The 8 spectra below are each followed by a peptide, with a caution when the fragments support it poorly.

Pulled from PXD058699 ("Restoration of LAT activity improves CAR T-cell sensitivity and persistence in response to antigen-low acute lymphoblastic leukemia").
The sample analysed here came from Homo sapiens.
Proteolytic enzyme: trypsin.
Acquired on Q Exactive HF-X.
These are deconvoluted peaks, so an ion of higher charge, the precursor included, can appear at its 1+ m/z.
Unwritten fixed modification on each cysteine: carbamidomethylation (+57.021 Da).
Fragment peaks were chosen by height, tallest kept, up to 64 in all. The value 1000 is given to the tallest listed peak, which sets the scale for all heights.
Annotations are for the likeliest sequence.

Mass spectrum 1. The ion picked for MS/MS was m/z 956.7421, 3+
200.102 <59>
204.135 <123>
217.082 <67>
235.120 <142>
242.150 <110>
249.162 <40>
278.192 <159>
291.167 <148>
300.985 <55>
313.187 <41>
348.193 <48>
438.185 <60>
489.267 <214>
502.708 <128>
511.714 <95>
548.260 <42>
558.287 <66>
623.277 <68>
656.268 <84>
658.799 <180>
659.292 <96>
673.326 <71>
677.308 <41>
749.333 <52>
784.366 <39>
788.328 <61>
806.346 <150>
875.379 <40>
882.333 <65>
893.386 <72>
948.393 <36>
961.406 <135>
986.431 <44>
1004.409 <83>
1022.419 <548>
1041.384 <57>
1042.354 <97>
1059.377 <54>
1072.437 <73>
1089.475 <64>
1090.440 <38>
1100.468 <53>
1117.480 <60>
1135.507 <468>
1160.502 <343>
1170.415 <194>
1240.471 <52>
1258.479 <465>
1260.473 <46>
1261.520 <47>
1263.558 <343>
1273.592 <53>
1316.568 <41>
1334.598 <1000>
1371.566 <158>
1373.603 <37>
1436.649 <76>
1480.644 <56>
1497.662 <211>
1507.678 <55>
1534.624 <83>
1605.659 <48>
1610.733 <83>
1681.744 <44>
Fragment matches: y2 +GK at 204.135; y3 +S at 291.167; y5 +PT at 489.267; y6 +S[Phospho] at 656.268; y9 +CQD at 1059.377; y11 +AQ at 1258.479; y12 +I at 1371.566; y13 +Y at 1534.624; y14 +A at 1605.659; b2 +HP at 235.120; b7 at 548.260; b8 +E at 677.308; b9 +E at 806.346; b10 +S at 893.386; b11 +E at 1022.419; b11(2+) at 511.714; b12 +L at 1135.507; b13 +Q at 1263.558; b14 +A at 1334.598; b15 +Y at 1497.662; b15(2+) at 749.333; b16 +I at 1610.733; y6-H3PO4 at 558.287; y7-H3PO4 at 673.326; y8-NH3 at 882.333; y9-H3PO4 at 961.406; y9-H2O at 1041.384; y9-NH3 at 1042.354; y10-H3PO4 at 1089.475; y10-NH3 at 1170.415; y11-H3PO4 at 1160.502; y11-H2O at 1240.471; y12-H3PO4 at 1273.592; y13-H3PO4 at 1436.649; y14-H3PO4 at 1507.678; b8-H2O at 659.292; b9-H2O at 788.328; b10-H2O at 875.379; b10-H2O(2+) at 438.185; b11-H2O at 1004.409; b11-H2O(2+) at 502.708; b12-H2O at 1117.480; b13-H2O(2+) at 623.277; b14-H2O(2+) at 658.799; b15-NH3 at 1480.644; internal QA at 200.102; internal ES at 217.082; internal LQ at 242.150; internal LQA at 313.187; internal AYI at 348.193
Leading candidate: HPGGAGAEESELQAYIAQCQDS[Phospho]PTSGK
Chance of being right: 99%
Molecular formula: C115H179N34O48PS; Calculated monoisotopic mass: 2867.2069 Da; Precursor mass error: -0.9 ppm; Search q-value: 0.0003

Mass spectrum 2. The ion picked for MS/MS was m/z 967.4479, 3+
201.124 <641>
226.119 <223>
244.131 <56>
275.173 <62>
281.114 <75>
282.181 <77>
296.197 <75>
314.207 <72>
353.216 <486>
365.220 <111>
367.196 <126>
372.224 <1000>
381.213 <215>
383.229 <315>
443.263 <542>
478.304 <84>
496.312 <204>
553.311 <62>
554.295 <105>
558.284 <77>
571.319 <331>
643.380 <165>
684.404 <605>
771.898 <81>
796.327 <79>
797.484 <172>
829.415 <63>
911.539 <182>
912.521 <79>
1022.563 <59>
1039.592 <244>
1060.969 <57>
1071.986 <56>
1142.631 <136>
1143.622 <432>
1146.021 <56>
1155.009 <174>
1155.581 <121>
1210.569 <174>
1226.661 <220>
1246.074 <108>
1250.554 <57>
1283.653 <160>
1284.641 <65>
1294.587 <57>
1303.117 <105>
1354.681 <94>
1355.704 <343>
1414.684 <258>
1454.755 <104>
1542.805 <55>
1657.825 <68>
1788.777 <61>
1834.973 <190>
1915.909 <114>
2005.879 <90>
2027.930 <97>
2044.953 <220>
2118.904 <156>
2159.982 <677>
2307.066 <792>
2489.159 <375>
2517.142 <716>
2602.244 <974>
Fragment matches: y2 +QK at 275.173; y3 +P at 372.224; y4 +A at 443.263; y5 +Q at 571.319; y6 +I at 684.404; y7 +I at 797.484; y8 +N at 911.539; y9 +Q at 1039.592; y11 +ED at 1283.653; y13 +KM at 1542.805; y13(2+) at 771.898; y14 +D at 1657.825; y14(2+) at 829.415; y16 +EE at 1915.909; y17 +E at 2044.953; y18 +D at 2159.982; y19 +F at 2307.066; y20(2+) +L at 1210.569; b2 +TV at 201.124; b3 +L at 314.207; y5-NH3 at 554.295; y9-NH3 at 1022.563; y17-NH3 at 2027.930; y18-NH3(2+) at 1071.986; y21-H3PO4 at 2489.159; y22-H3PO4 at 2602.244; b3-H2O at 296.197; b4-H3PO4 at 383.229; b5-H3PO4 at 496.312; b6-H3PO4 at 643.380; b17-H3PO4 at 2005.879; internal PQ at 226.119; internal DK at 244.131
Leading candidate: TVLS[Phospho]LFDEEEDKMEDQNIIQAPQK
Chance of being right: 99%
Molecular formula: C121H195N30O48PS; Calculated monoisotopic mass: 2899.3198 Da; Precursor mass error: +0.7 ppm; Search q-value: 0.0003

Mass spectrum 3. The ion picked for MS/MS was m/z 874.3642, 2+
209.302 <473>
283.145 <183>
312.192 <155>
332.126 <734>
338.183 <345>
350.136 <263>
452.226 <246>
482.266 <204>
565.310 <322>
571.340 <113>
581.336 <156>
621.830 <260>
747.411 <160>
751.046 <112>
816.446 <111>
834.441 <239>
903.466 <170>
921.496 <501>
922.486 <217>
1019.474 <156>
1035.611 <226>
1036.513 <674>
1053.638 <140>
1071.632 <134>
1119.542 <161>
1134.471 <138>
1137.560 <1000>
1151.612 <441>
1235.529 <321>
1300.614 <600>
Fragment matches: y2 +YR at 338.183; y3 +N at 452.226; y4 +L at 565.310; y9 at 1134.471; y10 +T at 1235.529; b3 +DSF at 350.136; y6-H3PO4 at 747.411; y7-H3PO4 at 834.441; y9-H3PO4 at 1036.513; y10-H3PO4 at 1137.560; y11-H3PO4 at 1300.614; b3-H2O at 332.126
Leading candidate: DSFYTDSSS[Phospho]ILNYR
Chance of being right: 85%
Could also be: DSFYTDSS[Phospho]SILNYR (prob. 15%)
Molecular formula: C73H107N18O30P; Calculated monoisotopic mass: 1746.7138 Da; Precursor mass error: +0.0 ppm

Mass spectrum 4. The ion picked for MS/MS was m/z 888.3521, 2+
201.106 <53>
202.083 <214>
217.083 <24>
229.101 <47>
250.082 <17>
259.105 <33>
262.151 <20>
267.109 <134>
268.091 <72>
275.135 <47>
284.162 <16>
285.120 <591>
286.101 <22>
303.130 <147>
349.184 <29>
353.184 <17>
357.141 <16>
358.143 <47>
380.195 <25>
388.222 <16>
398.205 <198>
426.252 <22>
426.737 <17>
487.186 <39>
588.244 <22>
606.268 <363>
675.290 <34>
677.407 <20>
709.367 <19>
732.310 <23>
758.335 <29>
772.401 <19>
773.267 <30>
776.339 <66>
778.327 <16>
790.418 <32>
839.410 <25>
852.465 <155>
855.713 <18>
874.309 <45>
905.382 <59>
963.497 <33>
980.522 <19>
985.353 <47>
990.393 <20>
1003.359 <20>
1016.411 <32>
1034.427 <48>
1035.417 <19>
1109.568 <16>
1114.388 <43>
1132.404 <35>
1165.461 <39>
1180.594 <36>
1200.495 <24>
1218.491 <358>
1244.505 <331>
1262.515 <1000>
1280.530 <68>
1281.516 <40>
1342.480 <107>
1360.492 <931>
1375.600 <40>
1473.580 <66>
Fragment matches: y2 +SR at 262.151; y3 +S at 349.184; y5 +PC at 606.268; y6 +S[Phospho] at 773.267; y7 +T at 874.309; y8 +E at 1003.359; y9 +E at 1132.404; y11 +PM at 1360.492; y12 +L at 1473.580; b2 +NS at 202.083; b3 +T at 303.130; y6-H3PO4 at 675.290; y7-H3PO4 at 776.339; y8-H3PO4 at 905.382; y8-H2O at 985.353; y9-H3PO4 at 1034.427; y9-H2O at 1114.388; y10-H3PO4 at 1165.461; y11-H3PO4 at 1262.515; y11-H2O at 1342.480; y12-H3PO4 at 1375.600; b3-H2O at 285.120; b3-NH3 at 286.101; b4-H2O at 398.205; a3 at 275.135; internal PM-CO at 201.106; internal PM at 229.101; internal PME at 358.143; internal PMEE at 487.186
Leading candidate: NSTLPMEETS[Phospho]PCSSR
Chance of being right: 99%
Molecular formula: C66H111N20O31PS2; Calculated monoisotopic mass: 1774.6903 Da; Precursor mass error: -0.4 ppm; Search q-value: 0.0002

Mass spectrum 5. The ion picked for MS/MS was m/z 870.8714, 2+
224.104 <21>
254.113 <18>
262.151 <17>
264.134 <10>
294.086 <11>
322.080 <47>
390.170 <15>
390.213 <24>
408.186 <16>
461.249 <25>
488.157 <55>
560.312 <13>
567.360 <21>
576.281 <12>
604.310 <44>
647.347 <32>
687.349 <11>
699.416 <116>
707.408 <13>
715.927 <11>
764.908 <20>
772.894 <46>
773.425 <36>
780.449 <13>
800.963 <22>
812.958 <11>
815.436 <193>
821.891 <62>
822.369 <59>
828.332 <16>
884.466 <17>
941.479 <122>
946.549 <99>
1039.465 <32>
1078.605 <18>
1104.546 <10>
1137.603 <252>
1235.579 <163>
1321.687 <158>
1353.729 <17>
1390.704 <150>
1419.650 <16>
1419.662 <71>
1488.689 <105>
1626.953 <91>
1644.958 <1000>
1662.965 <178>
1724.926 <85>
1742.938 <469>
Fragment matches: y2 +SR at 262.151; y3 +Q at 390.213; y4 +A at 461.249; y5 +V at 560.312; y6 +S at 647.347; y8 +PA at 815.436; y10 +GS[Phospho] at 1039.465; y12 +PV at 1235.579; y14 +PS at 1419.662; b3 +GPS[Phospho] at 322.080; y9-H3PO4 at 884.466; y10-H3PO4 at 941.479; y12-H3PO4 at 1137.603; y14-H3PO4 at 1321.687; y15-H3PO4 at 1488.689; b3-H3PO4 at 224.104; b5-H3PO4 at 408.186; b5-H2O at 488.157; b7-H3PO4 at 604.310; b9-H3PO4 at 828.332; a3 at 294.086
Leading candidate: GPS[Phospho]PSPVGS[Phospho]PASVAQSR
Chance of being right: 99%
Molecular formula: C66H111N21O30P2; Calculated monoisotopic mass: 1739.7281 Da; Precursor mass error: +0.1 ppm; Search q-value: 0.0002

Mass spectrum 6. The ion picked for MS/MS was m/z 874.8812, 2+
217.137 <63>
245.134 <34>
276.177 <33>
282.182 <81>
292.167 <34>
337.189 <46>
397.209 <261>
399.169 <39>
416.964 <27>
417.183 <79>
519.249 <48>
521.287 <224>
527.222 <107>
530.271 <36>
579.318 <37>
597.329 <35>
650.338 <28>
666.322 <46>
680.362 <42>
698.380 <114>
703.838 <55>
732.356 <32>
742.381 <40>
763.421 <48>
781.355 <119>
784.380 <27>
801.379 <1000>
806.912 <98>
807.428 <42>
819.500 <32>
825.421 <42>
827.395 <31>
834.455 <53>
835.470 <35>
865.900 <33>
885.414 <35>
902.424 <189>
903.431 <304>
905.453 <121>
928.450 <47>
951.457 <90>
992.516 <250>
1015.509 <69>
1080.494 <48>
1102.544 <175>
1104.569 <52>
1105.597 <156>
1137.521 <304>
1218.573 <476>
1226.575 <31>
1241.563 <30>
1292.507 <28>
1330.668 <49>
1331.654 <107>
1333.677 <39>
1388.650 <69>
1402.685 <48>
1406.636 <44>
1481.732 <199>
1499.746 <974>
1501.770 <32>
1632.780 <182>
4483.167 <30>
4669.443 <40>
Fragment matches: y4 at 519.249; y5 +F at 666.322; y6 +D at 781.355; y8 +GI at 951.457; y9 +E at 1080.494; y10 +G at 1137.521; b2 +IM at 245.134; y13-H3PO4 at 1406.636; y13-H3PO4(2+) at 703.838; a2 at 217.137
Leading candidate: IMSS[Phospho]IGEGIDFSQER
Chance of being right: 65%
Could also be: IMS[Phospho]SIGEGIDFSQER (prob. 25%)

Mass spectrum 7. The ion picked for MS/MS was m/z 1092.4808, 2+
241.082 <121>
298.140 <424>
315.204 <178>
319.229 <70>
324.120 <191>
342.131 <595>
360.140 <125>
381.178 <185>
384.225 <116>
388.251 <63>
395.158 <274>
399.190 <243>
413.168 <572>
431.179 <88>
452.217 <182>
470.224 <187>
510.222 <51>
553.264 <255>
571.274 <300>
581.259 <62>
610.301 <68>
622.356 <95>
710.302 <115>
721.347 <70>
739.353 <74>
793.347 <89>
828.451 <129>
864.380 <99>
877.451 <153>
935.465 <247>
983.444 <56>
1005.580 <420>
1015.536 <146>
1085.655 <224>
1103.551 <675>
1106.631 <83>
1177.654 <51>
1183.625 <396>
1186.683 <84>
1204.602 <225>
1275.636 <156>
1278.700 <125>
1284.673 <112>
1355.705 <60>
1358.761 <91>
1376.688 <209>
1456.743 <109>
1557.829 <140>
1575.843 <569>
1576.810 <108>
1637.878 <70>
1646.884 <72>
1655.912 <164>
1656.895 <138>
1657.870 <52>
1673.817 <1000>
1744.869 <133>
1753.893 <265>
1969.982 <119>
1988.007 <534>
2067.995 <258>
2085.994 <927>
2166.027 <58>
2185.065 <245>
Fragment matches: y3 +PAK at 315.204; y5 +KS[Phospho] at 610.301; y6 +E at 739.353; y8 +PV at 935.465; y10 +PA at 1103.551; y11 +T at 1204.602; y12 +A at 1275.636; y13 +T at 1376.688; y16 +PAE at 1673.817; y17 +A at 1744.869; y4-H3PO4 at 384.225; y10-H3PO4 at 1005.580; y11-H3PO4 at 1106.631; y12-H3PO4 at 1177.654; y13-H3PO4 at 1278.700; y16-H3PO4 at 1575.843; y17-H3PO4 at 1646.884; b2-H3PO4 at 241.082; b3-H3PO4 at 342.131; b4-H3PO4 at 413.168; b5-H3PO4 at 510.222; b6-H3PO4 at 581.259; b7-H3PO4 at 710.302; b10-H3PO4 at 983.444; internal PAE at 298.140; internal ETAP at 399.190; internal PAETA at 470.224; internal PAETAT at 571.274; internal PAPVEK at 622.356
Leading candidate: [Acetyl]-S[Phospho]ETAPAETATPAPVEKS[Phospho]PAK
Chance of being right: 95%
Molecular formula: C87H144N22O39P2; Calculated monoisotopic mass: 2182.9436 Da; Precursor mass error: +1.6 ppm

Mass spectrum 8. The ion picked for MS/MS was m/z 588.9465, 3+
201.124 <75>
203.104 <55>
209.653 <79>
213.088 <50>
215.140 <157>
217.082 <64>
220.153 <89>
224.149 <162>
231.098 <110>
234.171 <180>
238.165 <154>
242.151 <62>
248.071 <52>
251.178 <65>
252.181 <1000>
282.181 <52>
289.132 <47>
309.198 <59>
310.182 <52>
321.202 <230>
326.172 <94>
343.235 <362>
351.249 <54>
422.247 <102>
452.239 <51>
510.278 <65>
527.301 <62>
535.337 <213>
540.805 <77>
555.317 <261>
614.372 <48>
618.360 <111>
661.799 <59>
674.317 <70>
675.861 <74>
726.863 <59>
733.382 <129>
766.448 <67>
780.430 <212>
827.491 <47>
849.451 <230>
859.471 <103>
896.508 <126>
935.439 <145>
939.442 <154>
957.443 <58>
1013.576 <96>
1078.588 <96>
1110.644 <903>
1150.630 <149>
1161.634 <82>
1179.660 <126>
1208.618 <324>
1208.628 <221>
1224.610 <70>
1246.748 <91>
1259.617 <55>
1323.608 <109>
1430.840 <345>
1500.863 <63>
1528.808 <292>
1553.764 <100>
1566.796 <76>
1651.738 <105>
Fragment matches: y3 +PVK at 343.235; y5 +PD at 555.317; y7 +PQ at 780.430; y11(2+) at 661.799; y14 +TEV at 1651.738; b2 +IT at 215.140; y8-H3PO4 at 849.451; y11-H3PO4 at 1224.610; y13-H3PO4(2+) at 726.863; y14-H3PO4 at 1553.764; b3-H2O at 326.172
Leading candidate: ITEVSCKS[Phospho]PQPDPVK
Chance of being right: 95%
Molecular formula: C72H122N19O28PS; Calculated monoisotopic mass: 1763.8165 Da; Precursor mass error: +0.7 ppm; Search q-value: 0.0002